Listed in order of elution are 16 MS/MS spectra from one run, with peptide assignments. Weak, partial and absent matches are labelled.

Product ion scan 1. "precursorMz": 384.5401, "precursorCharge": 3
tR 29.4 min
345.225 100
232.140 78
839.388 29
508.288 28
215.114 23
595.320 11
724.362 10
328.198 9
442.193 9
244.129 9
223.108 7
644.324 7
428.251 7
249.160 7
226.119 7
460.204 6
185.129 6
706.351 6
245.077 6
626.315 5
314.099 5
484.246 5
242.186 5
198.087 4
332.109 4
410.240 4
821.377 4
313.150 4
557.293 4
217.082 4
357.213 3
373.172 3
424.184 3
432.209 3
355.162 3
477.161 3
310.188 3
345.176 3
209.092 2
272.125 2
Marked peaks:
232.140 y2
345.225 y3
508.288 y4
595.320 y5
724.362 y6
839.388 y7
484.246 y8^2
185.129 b2
428.251 b4
557.293 b5
644.324 b6
215.114 y2-NH3
328.198 y3-NH3
706.351 y6-H2O
821.377 y7-H2O
410.240 b4-H2O
626.315 b6-H2O
217.082 int. ES
242.186 int. LK
244.129 int. KD
245.077 int. DE
314.099 int. DES-H2O
332.109 int. DES
355.162 int. KDE-H2O
357.213 int. LKD
373.172 int. KDE
460.204 int. KDES
Assignment: ALKDESYLGR (very high)
Monoisotopic mass: 1150.5982 Da | Intensity explained: 87% | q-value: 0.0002 | Neutral mass: 1150.598 Da

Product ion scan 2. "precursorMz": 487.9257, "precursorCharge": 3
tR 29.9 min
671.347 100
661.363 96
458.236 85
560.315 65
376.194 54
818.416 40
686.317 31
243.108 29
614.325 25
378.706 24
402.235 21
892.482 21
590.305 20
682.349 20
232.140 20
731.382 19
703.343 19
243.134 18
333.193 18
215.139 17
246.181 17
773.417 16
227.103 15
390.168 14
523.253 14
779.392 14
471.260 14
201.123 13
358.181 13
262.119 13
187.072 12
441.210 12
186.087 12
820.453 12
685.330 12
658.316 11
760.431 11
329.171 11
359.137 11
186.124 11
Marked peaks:
779.392 y6
892.482 y7
731.382 parent^2
Assignment: VGEANVIEVM(ox)KEK (low)
Neutral mass: 1460.755 Da

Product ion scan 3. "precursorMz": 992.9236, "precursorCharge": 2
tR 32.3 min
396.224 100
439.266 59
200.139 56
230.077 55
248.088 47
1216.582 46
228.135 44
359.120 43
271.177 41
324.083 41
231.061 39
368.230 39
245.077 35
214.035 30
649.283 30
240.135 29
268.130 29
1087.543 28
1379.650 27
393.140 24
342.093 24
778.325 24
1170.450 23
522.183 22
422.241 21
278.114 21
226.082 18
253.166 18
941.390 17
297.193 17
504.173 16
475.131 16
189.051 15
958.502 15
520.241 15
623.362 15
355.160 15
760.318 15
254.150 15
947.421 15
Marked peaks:
248.088 y2
200.139 b2
271.177 b3
368.230 b4
439.266 b5
958.502 b10
1087.543 b11
1216.582 b12
1379.650 b13
230.077 y2-H2O
231.061 y2-NH3
359.120 y3-H2O
475.131 y4-NH3
253.166 b3-H2O
254.150 b3-NH3
422.241 b5-NH3
240.135 int. APA
245.077 int. DE
278.114 int. YN
297.193 int. KAP
393.140 int. YND
520.241 int. PSTSF
522.183 int. EYND
649.283 int. PSTSFE
Assignment: AKAPAPSTSFEEYNDEND (very high)
Monoisotopic mass: 1983.8334 Da | Intensity explained: 63% | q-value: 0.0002 | Neutral mass: 1983.833 Da

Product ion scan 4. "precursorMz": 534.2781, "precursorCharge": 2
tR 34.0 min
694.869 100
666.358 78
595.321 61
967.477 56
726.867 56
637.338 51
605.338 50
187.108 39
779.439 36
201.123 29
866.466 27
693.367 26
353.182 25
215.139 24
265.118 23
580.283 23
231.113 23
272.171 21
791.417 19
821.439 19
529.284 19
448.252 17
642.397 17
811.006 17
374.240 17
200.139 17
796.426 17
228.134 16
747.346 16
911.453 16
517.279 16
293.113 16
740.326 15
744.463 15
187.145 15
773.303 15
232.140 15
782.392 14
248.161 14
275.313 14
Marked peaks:
448.252 y4
595.321 y5
666.358 y6
779.439 y7
866.466 y8
Assignment: GSGSLAFSSVR (very high)
Monoisotopic mass: 1066.5407 Da | Intensity explained: 20% | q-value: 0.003 | Neutral mass: 1066.542 Da

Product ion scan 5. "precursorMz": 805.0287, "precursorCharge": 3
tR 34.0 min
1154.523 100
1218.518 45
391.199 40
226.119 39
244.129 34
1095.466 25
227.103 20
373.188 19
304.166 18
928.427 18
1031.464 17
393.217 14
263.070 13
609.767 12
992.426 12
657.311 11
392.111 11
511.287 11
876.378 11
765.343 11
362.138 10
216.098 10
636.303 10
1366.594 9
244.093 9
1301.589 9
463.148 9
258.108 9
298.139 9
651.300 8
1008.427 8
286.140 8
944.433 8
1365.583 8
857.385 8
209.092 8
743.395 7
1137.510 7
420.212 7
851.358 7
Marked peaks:
393.217 y3
636.303 y5
765.343 y6
1008.427 y8
1095.466 y9
992.426 y17^2
743.395 b7
876.378 y7-NH3
944.433 y8-CH4SO
1031.464 y9-CH4SO
511.287 b5-H2O
1301.589 b12-NH3
Assignment: LTNTVDVM(ox)DEAISDQEDQM(ox)VK (high)
Monoisotopic mass: 2412.0672 Da | Intensity explained: 22% | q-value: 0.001 | Neutral mass: 2412.064 Da

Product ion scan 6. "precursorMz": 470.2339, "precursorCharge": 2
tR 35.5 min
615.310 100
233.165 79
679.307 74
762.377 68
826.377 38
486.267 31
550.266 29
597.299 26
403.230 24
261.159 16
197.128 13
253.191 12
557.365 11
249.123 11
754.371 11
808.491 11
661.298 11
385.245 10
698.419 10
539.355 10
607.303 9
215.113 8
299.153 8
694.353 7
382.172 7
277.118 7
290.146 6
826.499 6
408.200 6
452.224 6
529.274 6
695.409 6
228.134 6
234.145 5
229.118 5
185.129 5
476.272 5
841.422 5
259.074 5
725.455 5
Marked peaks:
290.146 y2
403.230 y3
550.266 y4
679.307 y5
826.377 y6
261.159 b2
486.267 y4-CH4SO
615.310 y5-CH4SO
661.298 y5-H2O
762.377 y6-CH4SO
233.165 a2
Assignment: LFEM(ox)LDR (very high)
Monoisotopic mass: 938.4532 Da | Intensity explained: 66% | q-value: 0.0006 | Neutral mass: 938.453 Da

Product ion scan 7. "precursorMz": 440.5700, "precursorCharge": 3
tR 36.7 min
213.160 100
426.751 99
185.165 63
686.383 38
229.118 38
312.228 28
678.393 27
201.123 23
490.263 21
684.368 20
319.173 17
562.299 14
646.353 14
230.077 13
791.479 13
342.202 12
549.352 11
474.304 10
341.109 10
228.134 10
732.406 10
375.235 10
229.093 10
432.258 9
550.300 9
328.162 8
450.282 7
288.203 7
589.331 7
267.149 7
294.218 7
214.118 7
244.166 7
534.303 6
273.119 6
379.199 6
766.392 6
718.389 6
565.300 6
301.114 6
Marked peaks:
450.282 y3
549.352 y4
678.393 y5
791.479 y6
229.118 b2
201.123 a2
Assignment: VEGGDALEVFRK (high)
Monoisotopic mass: 1318.6881 Da | Intensity explained: 16% | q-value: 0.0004 | Neutral mass: 1318.688 Da

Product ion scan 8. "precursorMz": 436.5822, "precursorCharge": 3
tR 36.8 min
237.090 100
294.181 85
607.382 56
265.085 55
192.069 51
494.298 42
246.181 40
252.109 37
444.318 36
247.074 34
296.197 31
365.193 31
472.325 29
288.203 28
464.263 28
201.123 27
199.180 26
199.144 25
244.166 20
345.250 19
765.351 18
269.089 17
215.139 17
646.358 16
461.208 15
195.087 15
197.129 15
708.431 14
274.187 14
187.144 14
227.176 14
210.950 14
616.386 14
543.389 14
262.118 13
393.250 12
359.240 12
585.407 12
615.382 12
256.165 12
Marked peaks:
246.181 y2
345.250 y3
444.318 y4
543.389 y5
195.087 b2
252.109 b3
365.193 b4
464.263 b5
765.351 b8
Assignment: GHGLVADDVVVVK (very high)
Monoisotopic mass: 1306.7245 Da | Intensity explained: 22% | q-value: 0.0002 | Neutral mass: 1306.725 Da

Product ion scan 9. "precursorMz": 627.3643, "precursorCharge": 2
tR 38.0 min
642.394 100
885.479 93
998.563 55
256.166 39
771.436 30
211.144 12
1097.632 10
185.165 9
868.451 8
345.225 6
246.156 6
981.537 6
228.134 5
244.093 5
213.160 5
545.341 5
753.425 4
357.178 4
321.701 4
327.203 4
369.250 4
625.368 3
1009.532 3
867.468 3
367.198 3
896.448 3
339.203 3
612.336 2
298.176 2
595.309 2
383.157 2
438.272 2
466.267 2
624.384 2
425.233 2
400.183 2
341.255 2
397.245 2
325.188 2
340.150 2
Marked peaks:
246.156 y2
345.225 y3
545.341 y5
642.394 y6
321.701 y6^2
771.436 y7
885.479 y8
998.563 y9
1097.632 y10
256.166 b3
369.250 b4
612.336 b6
624.384 y6-H2O
625.368 y6-NH3
753.425 y7-H2O
867.468 y8-H2O
868.451 y8-NH3
981.537 y9-NH3
466.267 b5-NH3
595.309 b6-NH3
341.255 a4
185.165 int. VL-CO
213.160 int. VL
228.134 int. LN
244.093 int. NE
298.176 int. PSI
327.203 int. VLN
357.178 int. LNE
397.245 int. PSIV
Assignment: GVVLNEPSIVAR (very high)
Monoisotopic mass: 1252.7139 Da | Intensity explained: 92% | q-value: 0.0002 | Neutral mass: 1252.714 Da

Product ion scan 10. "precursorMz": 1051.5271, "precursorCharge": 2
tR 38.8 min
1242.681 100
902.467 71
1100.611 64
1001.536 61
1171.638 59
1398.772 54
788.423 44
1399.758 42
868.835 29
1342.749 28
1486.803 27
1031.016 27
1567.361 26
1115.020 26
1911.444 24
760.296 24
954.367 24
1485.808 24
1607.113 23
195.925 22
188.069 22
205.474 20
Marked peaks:
788.423 y7
902.467 y8
1001.536 y9
1100.611 y10
1171.638 y11
1242.681 y12
1398.772 y14
1485.808 y15
1486.803 y15 iso1
Assignment: SAQESNSGVAAVVNGVEITNR (high)
Monoisotopic mass: 2101.0400 Da | Intensity explained: 60% | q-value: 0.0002 | Neutral mass: 2101.040 Da

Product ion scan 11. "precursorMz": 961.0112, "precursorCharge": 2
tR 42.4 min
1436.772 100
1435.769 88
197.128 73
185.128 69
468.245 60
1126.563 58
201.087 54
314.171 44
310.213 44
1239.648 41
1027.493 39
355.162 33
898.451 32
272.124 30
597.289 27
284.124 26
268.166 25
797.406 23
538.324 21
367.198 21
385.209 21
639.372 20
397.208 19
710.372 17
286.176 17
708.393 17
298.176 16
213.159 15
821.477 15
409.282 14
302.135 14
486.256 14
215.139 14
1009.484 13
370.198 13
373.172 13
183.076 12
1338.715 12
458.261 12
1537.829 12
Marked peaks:
367.198 y3
468.245 y4
597.289 y5
710.372 y6
797.406 y7
898.451 y8
1027.493 y9
1126.563 y10
1239.648 y11
1338.715 y12
1435.769 y13
185.128 b2
314.171 b3
385.209 b4
486.256 b5
1009.484 y9-H2O
286.176 a3
458.261 a5
183.076 int. AE-H2O
197.128 int. PV
201.087 int. AE
213.159 int. VI
272.124 int. AEA
284.124 int. EAT-H2O
298.176 int. TPV
302.135 int. EAT
310.213 int. PVI
373.172 int. AEAT
409.282 int. PVIV
538.324 int. PVIVE
639.372 int. PVIVET
1436.772 y13 iso1
Assignment: LAEATPVIVETSIETGYK (very high)
Monoisotopic mass: 1920.0092 Da | Intensity explained: 88% | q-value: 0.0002 | Neutral mass: 1920.008 Da

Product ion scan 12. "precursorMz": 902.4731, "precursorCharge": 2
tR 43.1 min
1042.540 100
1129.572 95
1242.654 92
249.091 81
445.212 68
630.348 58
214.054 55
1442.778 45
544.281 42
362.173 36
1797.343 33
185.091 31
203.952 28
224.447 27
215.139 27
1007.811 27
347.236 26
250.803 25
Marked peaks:
630.348 y6
1042.540 y10
1129.572 y11
1242.654 y12
1442.778 y14
249.091 b2
362.173 b3
185.091 b2-CH4SO
445.212 b4-H2O
544.281 b5-H2O
215.139 int. LT
Assignment: TM(ox)LTVLSPESVGLESPK (high)
Monoisotopic mass: 1802.9336 Da | Intensity explained: 75% | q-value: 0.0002 | Neutral mass: 1802.932 Da

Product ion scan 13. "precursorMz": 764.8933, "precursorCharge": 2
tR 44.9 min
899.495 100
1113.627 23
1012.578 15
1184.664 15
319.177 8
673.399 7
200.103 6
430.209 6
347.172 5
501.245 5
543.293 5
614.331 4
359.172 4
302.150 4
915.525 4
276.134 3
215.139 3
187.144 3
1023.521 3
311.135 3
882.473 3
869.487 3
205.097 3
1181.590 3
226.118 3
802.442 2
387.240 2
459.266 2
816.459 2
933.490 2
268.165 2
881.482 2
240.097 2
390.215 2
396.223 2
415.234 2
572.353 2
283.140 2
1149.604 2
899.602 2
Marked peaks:
933.490 y9
240.097 b2
311.135 b3
869.487 y9-CH4SO
283.140 a3
Assignment: (pyro)-QQAATLPIM(ox)GAGPFK (low)
Neutral mass: 1527.772 Da

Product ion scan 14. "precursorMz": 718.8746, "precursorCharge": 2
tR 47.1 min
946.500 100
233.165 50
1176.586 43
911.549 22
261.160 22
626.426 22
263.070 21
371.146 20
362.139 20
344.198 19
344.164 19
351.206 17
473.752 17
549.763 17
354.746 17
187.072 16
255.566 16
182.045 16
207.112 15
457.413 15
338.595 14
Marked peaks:
946.500 y8
473.752 y8^2
1176.586 y10
261.160 b2
344.198 b3-H2O
233.165 a2
187.072 int. AD
Assignment: FLTEPEFADLVR (low)
Neutral mass: 1435.735 Da

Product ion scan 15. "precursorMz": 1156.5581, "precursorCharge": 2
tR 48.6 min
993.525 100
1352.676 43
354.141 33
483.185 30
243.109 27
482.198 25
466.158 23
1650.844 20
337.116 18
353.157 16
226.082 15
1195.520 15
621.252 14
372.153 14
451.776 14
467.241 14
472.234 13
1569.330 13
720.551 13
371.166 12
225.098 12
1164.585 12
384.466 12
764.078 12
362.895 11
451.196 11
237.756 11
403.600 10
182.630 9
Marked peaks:
993.525 y9
1352.676 y12
243.109 b2
371.166 b3
225.098 b2-H2O
226.082 b2-NH3
353.157 b3-H2O
354.141 b3-NH3
482.198 b4-H2O
483.185 b4-NH3
372.153 int. NQE
621.252 int. PGSYTD
Assignment: QNQEYPVTPFDPGSYTDLLK (low)
Neutral mass: 2311.102 Da

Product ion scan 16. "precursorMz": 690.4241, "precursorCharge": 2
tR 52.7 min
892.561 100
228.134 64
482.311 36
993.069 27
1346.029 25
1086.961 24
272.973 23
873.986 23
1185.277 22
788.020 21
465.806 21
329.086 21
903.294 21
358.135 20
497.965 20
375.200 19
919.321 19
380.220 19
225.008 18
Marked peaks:
482.311 y4
892.561 y8
228.134 b2
375.200 int. NIF
Assignment: LNIFPITVPPLR (high)
Monoisotopic mass: 1378.8337 Da | Intensity explained: 41% | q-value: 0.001 | Neutral mass: 1378.834 Da

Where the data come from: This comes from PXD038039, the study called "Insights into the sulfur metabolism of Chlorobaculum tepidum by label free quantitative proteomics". Material from Chlorobaculum tepidum TLS was analysed. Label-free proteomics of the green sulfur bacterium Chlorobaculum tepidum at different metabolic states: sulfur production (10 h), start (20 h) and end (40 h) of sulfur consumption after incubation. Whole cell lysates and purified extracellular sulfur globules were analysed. The sample: material: extracellular sulfur globules; time: 40 hours post incubation. The protease used was trypsin. The peptide ions were fragmented by HCD.